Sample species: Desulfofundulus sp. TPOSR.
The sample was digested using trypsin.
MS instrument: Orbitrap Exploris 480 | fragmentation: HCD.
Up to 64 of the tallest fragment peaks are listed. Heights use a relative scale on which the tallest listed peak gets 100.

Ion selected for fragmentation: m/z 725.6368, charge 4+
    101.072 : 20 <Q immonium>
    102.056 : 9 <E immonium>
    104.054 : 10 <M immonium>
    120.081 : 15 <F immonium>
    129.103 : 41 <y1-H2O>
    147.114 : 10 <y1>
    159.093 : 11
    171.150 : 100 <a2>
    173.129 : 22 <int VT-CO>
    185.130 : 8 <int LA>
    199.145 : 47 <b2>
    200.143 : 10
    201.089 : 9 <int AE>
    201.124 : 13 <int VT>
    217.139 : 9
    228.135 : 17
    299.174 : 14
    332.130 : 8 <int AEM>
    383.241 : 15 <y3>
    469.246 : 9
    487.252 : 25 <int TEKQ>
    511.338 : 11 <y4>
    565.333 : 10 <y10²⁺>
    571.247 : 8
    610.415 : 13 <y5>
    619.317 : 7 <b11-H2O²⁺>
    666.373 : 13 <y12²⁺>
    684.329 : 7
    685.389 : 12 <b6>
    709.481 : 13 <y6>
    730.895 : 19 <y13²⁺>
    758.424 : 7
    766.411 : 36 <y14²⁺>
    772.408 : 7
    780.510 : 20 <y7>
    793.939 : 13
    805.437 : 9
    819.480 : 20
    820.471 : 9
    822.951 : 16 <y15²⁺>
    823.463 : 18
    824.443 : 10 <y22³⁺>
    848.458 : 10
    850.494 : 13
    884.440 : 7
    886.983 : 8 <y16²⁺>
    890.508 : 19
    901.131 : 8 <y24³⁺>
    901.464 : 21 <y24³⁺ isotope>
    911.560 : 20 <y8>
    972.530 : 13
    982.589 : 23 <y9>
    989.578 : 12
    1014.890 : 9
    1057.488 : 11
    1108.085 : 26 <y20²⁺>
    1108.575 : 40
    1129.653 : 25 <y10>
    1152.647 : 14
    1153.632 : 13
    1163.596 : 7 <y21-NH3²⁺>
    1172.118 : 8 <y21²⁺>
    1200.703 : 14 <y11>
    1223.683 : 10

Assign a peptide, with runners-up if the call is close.
VVTEKQPSEEQLAEMAFAMAVVKHVK, 99%

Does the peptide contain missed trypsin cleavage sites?
2 in total, after K5 and K23.

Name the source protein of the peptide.
Bifunctional purine biosynthesis protein PurH (purH, A0A1M6IV41, Desulfofundulus thermosubterraneus), residues 387 to 412.